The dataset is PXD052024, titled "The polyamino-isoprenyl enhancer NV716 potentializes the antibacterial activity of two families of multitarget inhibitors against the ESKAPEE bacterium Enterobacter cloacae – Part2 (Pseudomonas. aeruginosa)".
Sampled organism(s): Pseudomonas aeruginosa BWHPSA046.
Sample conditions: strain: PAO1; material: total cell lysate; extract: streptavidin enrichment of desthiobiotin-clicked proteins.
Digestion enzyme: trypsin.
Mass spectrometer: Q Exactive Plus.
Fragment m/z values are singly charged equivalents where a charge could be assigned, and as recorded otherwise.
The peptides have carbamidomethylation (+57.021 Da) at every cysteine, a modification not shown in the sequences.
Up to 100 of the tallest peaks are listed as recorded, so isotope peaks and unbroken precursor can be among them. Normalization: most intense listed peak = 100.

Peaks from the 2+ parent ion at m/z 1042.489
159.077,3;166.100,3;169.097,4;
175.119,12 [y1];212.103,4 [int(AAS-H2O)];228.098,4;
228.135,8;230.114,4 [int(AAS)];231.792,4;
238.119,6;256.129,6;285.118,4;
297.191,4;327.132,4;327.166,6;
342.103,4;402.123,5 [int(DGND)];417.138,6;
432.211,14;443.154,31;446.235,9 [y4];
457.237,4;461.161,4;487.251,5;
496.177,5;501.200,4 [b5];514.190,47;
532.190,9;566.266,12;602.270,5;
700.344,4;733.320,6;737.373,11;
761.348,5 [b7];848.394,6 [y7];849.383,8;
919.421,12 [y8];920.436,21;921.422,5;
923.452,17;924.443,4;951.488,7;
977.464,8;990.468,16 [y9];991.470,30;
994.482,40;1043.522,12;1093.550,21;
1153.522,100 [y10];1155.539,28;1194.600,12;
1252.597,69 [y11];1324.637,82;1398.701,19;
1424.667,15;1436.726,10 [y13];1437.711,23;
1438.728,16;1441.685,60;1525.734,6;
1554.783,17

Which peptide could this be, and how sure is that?
VDGNDFLAVYAASEWAAER
P(correct): 0.99
Competing matches: none

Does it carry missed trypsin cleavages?
Zero.